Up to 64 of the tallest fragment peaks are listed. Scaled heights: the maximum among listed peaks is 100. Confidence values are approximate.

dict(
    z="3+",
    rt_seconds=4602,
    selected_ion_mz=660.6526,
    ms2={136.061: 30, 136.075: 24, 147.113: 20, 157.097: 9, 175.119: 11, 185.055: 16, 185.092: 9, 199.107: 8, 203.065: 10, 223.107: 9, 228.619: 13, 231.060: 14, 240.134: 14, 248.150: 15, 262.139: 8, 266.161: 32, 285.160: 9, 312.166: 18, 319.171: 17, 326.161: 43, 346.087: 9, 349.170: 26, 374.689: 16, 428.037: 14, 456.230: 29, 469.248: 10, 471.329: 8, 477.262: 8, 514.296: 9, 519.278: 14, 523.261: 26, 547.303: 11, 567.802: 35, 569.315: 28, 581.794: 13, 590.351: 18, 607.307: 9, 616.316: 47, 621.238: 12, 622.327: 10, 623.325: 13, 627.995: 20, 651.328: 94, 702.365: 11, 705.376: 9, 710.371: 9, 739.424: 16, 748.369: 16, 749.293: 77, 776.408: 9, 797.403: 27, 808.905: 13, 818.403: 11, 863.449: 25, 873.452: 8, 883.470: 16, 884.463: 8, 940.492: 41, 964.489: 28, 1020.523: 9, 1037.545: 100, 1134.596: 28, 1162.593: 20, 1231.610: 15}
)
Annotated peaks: {"y1+ +R": 175.119, "y3+ +GS": 319.171, "y4+ +H": 456.230, "y4++": 228.619, "y5+ +L": 569.315, "y5++": 285.160, "y7+ +GL": 739.424, "y9+ +GS": 883.470, "y10+ +G": 940.492, "y11+ +P": 1037.545, "y11++": 519.278, "y12+ +P": 1134.596, "y12++": 567.802, "b5+": 621.238, "b6+ +Q": 749.293, "y11-NH3+": 1020.523, "b5-H3PO4+": 523.261, "b6-H3PO4++": 326.161, "b7-H3PO4+": 748.369, "b7-H3PO4++": 374.689, "precursor-H3PO4+++": 627.995, "int(PS-CO)": 157.097, "int(PS)": 185.092, "int(PSRQ)": 469.248}
Best hit: [Acetyl]-AS[Phospho]PSRQPPPGGSGLLHGSR
Posterior probability: 75%
Alternatives: [Acetyl]-ASPS[Phospho]RQPPPGGSGLLHGSR [25%]

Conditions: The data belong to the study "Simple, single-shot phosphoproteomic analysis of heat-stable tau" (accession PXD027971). The study covers Macaca mulatta and Rattus norvegicus. Conditions of this sample: material: dorsolateral prefrontal cortex; time: 28.6 years of age; age group: aged; extract: heat-stable fraction, TiO2 phosphopeptide enrichment. Digestion: trypsin. Acquisition was done on Q Exactive.